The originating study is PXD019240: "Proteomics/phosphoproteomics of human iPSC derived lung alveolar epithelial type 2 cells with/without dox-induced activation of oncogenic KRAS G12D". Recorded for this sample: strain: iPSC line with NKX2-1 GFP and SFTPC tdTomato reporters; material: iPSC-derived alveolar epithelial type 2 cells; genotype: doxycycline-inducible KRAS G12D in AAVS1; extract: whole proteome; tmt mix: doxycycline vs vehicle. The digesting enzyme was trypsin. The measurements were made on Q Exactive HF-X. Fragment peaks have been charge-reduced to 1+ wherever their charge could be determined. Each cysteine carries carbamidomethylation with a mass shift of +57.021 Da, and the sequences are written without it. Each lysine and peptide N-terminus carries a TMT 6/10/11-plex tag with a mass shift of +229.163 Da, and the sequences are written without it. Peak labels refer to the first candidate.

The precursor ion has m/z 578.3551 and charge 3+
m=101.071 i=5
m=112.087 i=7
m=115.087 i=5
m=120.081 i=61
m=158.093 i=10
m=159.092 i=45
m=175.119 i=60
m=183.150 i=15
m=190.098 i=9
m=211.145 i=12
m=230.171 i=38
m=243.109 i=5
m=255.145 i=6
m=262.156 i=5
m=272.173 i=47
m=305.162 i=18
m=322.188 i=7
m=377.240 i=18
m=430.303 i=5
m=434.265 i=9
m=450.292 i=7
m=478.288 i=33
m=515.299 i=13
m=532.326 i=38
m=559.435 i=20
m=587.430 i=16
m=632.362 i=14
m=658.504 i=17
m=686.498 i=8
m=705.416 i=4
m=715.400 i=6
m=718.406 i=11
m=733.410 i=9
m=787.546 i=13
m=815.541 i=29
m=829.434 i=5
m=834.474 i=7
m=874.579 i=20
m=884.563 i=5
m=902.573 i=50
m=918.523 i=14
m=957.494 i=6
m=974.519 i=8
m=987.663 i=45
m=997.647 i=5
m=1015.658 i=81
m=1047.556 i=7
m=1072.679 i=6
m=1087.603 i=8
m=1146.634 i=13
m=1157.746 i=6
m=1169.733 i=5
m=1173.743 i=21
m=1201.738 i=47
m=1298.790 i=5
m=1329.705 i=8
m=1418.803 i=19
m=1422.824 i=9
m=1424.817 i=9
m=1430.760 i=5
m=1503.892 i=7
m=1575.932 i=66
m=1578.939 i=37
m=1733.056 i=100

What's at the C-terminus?
Arginine (R)

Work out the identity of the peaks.
112.087 → Imm-R-NH3
120.081 → Imm-F
158.093 → y1-NH3
159.092 → Imm-W
175.119 → y1
183.150 → PI-CO internal
211.145 → PI internal
230.171 → whole tag
305.162 → y2-NH3
322.188 → y2
515.299 → y4-NH3
532.326 → y4
559.435 → a1
587.430 → b1
658.504 → a2
686.498 → b2
718.406 → y5
787.546 → a3
815.541 → b3
874.579 → a4
884.563 → b4-H2O
902.573 → b4
918.523 → y7
987.663 → a5
997.647 → b5-H2O
1015.658 → b5
1047.556 → y8
1146.634 → y9
1173.743 → a6
1201.738 → b6
1298.790 → b7
1733.056 → parent

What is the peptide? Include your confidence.
KVESLWPIFR
How sure: very high

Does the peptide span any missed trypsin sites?
1: after K1.